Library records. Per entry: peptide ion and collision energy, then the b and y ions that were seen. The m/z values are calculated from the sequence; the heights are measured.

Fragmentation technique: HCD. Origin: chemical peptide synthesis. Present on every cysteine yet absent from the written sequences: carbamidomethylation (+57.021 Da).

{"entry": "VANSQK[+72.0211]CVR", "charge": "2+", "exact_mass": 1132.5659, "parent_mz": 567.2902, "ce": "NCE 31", "mz": [171.1128, 175.1190, 274.1874, 285.1557, 317.6707, 372.1878, 434.2180, 480.2344, 500.2463, 517.7560, 634.3341, 700.3624, 860.3931, 1034.5048], "intensity": [999, 620, 203, 237, 2, 94, 6, 26, 92, 32, 7, 26, 22, 4], "ann": ["b2", "y1", "y2", "b3", "y4^2+", "b4", "y3", "b8^2+", "b5", "y8^2+", "y4", "b6", "b7", "y8"]}

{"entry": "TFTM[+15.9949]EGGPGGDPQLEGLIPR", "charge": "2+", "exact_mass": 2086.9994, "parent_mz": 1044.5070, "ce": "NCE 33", "mz": [175.1190, 272.1717, 385.2558, 555.3613, 1022.5993, 1348.7219, 1405.7434, 1462.7649], "intensity": [548, 334, 113, 266, 999, 258, 154, 225], "ann": ["y1", "y2", "y3", "y5", "y9", "y13", "y14", "y15"]}

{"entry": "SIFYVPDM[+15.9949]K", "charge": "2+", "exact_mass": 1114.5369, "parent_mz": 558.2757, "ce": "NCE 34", "mz": [147.1128, 201.1234, 294.1482, 348.1918, 409.1751, 506.2279, 511.2551, 605.2963, 768.3597, 915.4280], "intensity": [139, 572, 304, 134, 51, 999, 19, 262, 96, 137], "ann": ["y1", "b2", "y2", "b3", "y3", "y4", "b4", "y5", "y6", "y7"]}